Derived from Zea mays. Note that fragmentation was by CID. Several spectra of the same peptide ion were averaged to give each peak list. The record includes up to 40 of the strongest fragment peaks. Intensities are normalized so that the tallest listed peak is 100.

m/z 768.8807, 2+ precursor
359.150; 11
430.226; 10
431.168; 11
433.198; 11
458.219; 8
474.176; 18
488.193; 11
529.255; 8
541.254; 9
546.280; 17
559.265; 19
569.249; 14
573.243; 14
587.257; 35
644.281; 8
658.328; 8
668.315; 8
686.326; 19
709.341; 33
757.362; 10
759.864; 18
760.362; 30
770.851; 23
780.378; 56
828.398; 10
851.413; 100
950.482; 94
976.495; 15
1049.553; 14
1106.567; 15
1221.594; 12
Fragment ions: 433.198 -> y(3)+ +EER | 546.280 -> y(4)+ +L | 709.341 -> y(5)+ +Y | 780.378 -> y(6)+ +A | 851.413 -> y(7)+ +A | 950.482 -> y(8)+ +V | 1049.553 -> y(9)+ +V | 1106.567 -> y(10)+ +G | 1221.594 -> y(11)+ +N(+0.98) | 431.168 -> b(4)+ | 488.193 -> b(5)+ +G | 587.257 -> b(6)+ +V | 686.326 -> b(7)+ +V | 757.362 -> b(8)+ +A | 828.398 -> b(9)+ +A | 529.255 -> y(4)-NH3+ | 569.249 -> b(6)-H2O+ | 668.315 -> b(7)-H2O+ | 559.265 -> a(6)+ | 658.328 -> a(7)+ | 759.864 -> parent-H2O++ | 760.362 -> parent-NH3++ | 359.150 -> SN(+0.98)GV internal
Putative peptide: IDSN(+0.98)GVVAAYLEER
Chance of being right: 99%
Chemical formula: C66H105N17O25 | Bonds covered: 9 of 13